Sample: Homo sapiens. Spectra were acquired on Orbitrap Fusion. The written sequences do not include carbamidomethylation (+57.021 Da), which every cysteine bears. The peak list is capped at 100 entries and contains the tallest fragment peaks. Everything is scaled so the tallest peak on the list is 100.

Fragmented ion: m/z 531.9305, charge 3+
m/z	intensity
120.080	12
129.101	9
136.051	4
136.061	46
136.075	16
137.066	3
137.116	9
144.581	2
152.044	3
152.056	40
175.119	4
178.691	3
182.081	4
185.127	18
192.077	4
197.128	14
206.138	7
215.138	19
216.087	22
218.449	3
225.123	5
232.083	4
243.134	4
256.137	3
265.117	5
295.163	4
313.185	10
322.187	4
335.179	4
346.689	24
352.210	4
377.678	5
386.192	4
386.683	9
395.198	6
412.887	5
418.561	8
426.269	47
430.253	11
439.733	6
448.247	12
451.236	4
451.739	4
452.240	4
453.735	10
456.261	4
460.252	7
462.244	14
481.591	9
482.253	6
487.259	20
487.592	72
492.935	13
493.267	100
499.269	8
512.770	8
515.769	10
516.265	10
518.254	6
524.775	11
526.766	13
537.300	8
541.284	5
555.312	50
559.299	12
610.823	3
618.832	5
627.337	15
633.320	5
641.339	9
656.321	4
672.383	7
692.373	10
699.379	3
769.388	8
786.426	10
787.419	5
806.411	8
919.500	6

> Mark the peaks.
y1 +R[+10.0083] at 185.13 | y2 +Q at 313.19 | y3 +I at 426.27 | y4 +E at 555.31 | y5 +H at 692.37 | y5++ at 346.69 | y6 +N at 806.41 | y7 +L at 919.50 | y7++ at 460.25 | y8++ +E at 524.78 | b2 +EL at 243.13 | y4-H2O at 537.30 | y6-NH3++ at 395.20 | y7-NH3++ at 451.74 | y8-H2O++ at 515.77 | y8-NH3++ at 516.27 | y10-H3PO4++ at 627.34 | b2-H2O at 225.12 | a2 at 215.14 | prec-H3PO4+++ at 499.27 | y7-NH3++ 13C at 452.24

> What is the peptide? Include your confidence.
ELS[+79.9663]K[+8.0142]ELNHEIQR[+10.0083]
Match probability: 99%